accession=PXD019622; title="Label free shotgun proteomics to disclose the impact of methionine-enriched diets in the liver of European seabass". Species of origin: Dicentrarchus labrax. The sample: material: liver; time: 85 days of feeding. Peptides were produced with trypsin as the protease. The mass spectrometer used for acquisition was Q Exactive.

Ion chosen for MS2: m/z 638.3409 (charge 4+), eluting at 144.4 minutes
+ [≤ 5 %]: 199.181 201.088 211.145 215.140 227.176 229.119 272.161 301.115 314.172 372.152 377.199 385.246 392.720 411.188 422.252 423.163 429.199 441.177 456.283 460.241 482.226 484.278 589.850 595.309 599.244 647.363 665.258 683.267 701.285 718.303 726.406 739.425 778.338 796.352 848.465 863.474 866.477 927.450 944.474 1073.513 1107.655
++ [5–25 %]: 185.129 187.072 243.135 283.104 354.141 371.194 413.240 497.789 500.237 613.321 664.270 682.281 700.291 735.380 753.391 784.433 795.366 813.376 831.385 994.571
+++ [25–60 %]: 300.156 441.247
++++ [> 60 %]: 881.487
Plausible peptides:
  EGNASGTTLLEALDAILPPARPTDK (0.99)
Molecular formula: C110H184N30O39 | Calculated mass: 2549.3337 Da | Precursor error: +0.3 ppm | Explained intensity: 78% | Bond coverage: 14 of 24 | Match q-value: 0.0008 | Neutral mass: 2549.334 Da
Annotation:
185.129	AL internal
187.072	b2
199.181	LL-CO internal
201.088	EA internal
211.145	LP internal
215.140	TL internal
227.176	LL internal
229.119	LD internal
243.135	LE internal
283.104	b3-H2O
300.156	ALD internal
301.115	b3
314.172	LEA internal
354.141	b4-H2O
371.194	ALDA internal
372.152	b4
392.720	y7++
413.240	LDAI internal
422.252	PPAR internal
429.199	EALD internal
441.177	b5-H2O
441.247	y8++
460.241	y4
497.789	y9++
589.850	y11++
599.244	b7-H2O
647.363	y12++
700.291	b8-H2O
718.303	b8
739.425	y14++
784.433	y7
813.376	b9-H2O
831.385	b9
863.474	y8-H2O
881.487	y8
927.450	b10-NH3
944.474	b10
994.571	y9
1073.513	b11
1107.655	y10